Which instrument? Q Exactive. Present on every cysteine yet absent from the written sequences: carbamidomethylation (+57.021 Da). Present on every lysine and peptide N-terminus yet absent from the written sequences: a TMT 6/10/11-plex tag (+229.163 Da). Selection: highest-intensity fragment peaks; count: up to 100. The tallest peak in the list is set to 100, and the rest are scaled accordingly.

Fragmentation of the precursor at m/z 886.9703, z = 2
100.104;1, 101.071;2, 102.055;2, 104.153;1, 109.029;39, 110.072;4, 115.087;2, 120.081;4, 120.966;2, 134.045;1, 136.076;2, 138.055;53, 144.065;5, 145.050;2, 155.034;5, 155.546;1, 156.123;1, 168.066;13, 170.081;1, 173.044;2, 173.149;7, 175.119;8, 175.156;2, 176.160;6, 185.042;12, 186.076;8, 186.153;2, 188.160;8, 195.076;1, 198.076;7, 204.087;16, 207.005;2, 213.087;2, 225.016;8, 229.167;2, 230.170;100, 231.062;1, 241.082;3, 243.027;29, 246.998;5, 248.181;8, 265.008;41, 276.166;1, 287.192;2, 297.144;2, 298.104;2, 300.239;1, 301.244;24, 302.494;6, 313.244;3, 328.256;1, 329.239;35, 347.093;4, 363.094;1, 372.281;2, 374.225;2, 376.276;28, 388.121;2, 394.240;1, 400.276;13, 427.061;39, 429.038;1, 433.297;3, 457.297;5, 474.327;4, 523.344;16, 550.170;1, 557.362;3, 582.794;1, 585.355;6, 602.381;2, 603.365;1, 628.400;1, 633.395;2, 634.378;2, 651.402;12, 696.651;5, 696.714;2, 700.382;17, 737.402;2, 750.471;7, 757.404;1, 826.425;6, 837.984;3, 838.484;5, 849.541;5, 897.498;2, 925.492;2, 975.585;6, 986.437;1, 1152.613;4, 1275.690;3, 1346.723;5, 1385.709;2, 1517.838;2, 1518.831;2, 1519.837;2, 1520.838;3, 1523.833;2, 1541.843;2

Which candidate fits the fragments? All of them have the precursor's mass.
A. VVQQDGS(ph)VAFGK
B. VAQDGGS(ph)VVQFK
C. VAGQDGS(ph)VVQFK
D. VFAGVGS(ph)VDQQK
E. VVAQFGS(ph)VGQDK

The answer is C. Number of matched b and y ions: 5 for A, 9 for B, 11 for C, 2 for D and 2 for E.

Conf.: very high, 99%
Ions assigned: 230.170 (whole tag) | 329.239 (b1) | 376.276 (y1) | 301.244 (a1) | 700.382 (b5) | 523.344 (y2) | 400.276 (b2) | 651.402 (y3) | 750.471 (y4) | 975.585 (y7-H3PO4) | 826.425 (b7-H3PO4) | 585.355 (b4) | 457.297 (b3) | 1346.723 (y11-H3PO4) | 849.541 (y5) | 838.484 (precursor-H3PO4 2+ M+1) | 1152.613 (b10-H3PO4) | 120.081 (F immonium) | 837.984 (precursor-H3PO4 2+) | 1275.690 (y10-H3PO4) | 557.362 (a4) | 634.378 (y3-NH3) | 372.281 (a2) | 925.492 (b8-H3PO4) | 633.395 (y3-H2O) | 101.071 (Q immonium) | 757.404 (b6)